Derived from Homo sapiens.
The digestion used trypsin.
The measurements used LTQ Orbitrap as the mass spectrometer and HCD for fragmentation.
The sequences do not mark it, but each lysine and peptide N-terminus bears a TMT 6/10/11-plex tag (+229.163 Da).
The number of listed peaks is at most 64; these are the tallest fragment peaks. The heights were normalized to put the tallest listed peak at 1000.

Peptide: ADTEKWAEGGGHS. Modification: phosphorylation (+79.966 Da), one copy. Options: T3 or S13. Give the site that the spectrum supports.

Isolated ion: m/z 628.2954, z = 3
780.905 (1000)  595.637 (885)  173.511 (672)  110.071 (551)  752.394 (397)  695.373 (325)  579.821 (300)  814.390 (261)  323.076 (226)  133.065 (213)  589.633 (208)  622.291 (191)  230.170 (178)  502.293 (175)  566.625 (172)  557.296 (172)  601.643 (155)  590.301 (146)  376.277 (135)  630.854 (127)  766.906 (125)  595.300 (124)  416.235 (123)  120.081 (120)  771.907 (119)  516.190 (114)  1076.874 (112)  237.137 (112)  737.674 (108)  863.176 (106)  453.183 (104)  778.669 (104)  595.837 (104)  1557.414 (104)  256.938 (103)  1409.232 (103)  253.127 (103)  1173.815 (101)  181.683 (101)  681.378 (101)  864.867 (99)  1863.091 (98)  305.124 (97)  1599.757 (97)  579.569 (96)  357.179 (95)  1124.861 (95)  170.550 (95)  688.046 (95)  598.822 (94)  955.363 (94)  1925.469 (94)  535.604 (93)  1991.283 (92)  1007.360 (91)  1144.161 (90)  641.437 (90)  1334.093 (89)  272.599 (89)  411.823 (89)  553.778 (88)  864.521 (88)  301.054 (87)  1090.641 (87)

The modification lies on S13, hence ADTEKWAEGGGHS(ph). What is seen for b8++ at 695.373, b10++ at 752.394 and b11++ at 780.905 fits S13 and does not fit T3.

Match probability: 90%
Explained peaks: 780.905 b11++ | 595.637 precursor-H3PO4+++ | 110.071 imm(H) | 752.394 b10++ | 695.373 b8++ | 323.076 y2 | 622.291 precursor-H2O+++ | 230.170 cleaved tag | 502.293 b5++ | 630.854 b7++ | 416.235 b2 | 771.907 b11-H2O++